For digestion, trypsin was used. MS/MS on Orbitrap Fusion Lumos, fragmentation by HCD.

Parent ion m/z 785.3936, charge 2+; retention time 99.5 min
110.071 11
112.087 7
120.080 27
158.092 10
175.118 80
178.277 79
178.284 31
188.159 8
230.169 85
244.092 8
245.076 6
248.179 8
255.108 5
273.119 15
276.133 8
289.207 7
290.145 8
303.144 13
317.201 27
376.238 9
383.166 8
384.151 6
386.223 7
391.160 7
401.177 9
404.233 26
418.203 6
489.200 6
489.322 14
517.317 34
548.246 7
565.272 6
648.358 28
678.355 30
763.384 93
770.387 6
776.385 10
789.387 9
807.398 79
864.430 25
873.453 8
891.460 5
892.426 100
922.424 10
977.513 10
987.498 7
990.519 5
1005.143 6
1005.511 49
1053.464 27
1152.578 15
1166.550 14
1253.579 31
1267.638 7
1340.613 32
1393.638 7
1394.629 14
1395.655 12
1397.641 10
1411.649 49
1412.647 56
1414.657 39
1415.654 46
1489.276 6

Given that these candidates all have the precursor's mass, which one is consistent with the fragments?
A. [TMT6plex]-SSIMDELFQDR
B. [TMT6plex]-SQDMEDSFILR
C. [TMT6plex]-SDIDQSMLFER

The answer is [TMT6plex]-SSIMDELFQDR, option A. The counts of b and y ions that match are 19 for A, 4 for B and 4 for C.

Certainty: very strong, 99%
Assignments: [(892.426, "b6"), (763.384, "b5"), (230.169, "tag ion"), (175.118, "y1"), (807.398, "y6"), (1005.511, "b7"), (517.317, "b3"), (1253.579, "y10"), (678.355, "y5"), (648.358, "b4"), (317.201, "b1"), (1053.464, "y8"), (120.080, "imm F"), (404.233, "b2"), (864.430, "a6"), (1152.578, "b8"), (273.119, "y2-NH3"), (1166.550, "y9"), (489.322, "a3"), (1395.655, "b10"), (776.385, "p-H2O 2+"), (922.424, "y7"), (158.092, "y1-NH3"), (977.513, "a7"), (376.238, "a2"), (789.387, "y6-H2O"), (401.177, "y3-NH3"), (290.145, "y2"), (276.133, "FQ internal"), (244.092, "QD internal"), (112.087, "imm R-NH3"), (289.207, "a1"), (548.246, "y4-NH3"), (987.498, "b7-H2O"), (391.160, "FQD internal"), (386.223, "b2-H2O"), (245.076, "DE internal"), (565.272, "y4"), (489.200, "IMDE internal"), (418.203, "y3")]